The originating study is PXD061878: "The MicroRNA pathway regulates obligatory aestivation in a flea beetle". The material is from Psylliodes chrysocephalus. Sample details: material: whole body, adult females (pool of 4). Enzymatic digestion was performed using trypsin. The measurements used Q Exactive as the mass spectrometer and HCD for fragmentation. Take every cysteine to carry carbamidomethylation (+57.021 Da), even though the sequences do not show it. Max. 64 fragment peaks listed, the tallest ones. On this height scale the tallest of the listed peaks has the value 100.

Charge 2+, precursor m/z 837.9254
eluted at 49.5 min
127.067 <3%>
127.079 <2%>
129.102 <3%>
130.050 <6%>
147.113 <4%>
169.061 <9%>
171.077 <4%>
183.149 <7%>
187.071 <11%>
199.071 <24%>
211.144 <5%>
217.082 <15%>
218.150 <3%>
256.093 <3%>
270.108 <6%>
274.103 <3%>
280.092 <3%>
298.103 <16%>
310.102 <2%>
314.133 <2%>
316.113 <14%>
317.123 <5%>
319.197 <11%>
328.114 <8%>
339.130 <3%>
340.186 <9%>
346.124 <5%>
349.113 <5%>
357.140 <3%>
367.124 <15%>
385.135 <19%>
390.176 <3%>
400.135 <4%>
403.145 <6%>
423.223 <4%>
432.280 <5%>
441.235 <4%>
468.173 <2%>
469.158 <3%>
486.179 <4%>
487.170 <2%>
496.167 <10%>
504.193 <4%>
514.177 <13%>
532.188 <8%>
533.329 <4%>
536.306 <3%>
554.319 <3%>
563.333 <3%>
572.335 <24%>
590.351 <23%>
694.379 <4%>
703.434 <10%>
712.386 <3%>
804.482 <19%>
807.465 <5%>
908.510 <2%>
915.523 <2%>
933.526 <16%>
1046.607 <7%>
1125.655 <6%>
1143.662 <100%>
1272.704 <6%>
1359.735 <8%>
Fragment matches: 147.113 is y(1) +K, 218.150 is y(2) +A, 319.197 is y(3) +T, 432.280 is y(4) +I, 533.329 is y(5) +T, 590.351 is y(6) +G, 703.434 is y(7) +I, 804.482 is y(8) +T, 933.526 is y(9) +E, 1046.607 is y(10) +L, 1143.662 is y(11) +P, 572.335 is y(11)^2, 1272.704 is y(12) +E, 1359.735 is y(13) +S, 187.071 is b(2) +EG, 316.113 is b(3) +E, 403.145 is b(4) +S, 532.188 is b(5) +E, 129.102 is y(1)-H2O, 915.523 is y(9)-H2O, 1125.655 is y(11)-H2O, 563.333 is y(11)-H2O^2, 169.061 is b(2)-H2O, 298.103 is b(3)-H2O, 385.135 is b(4)-H2O, 514.177 is b(5)-H2O, 504.193 is a(5), 183.149 is int PL-CO, 199.071 is int ES-H2O, 211.144 is int PL, 217.082 is int ES, 256.093 is int GES-H2O, 274.103 is int GES, 314.133 is int SEP, 328.114 is int ESE-H2O, 340.186 is int EPL, 346.124 is int ESE, 441.235 is int PLET, 554.319 is int PLETI
Top hit: EGESEPLETIGTITAK
Certainty: very strong, 99%
Formula: C71H119N17O29; Monoisotopic mass: 1673.8360 Da; Precursor mass error: +0.2 ppm; Intensity explained: 81%; Bonds covered: 14 of 15; Source protein: non-specific serine/threonine protein kinase (PSYICH_LOCUS4557, A0A9P0CR31); Protein's organism: Psylliodes chrysocephalus; Neutral mass: 1673.836 Da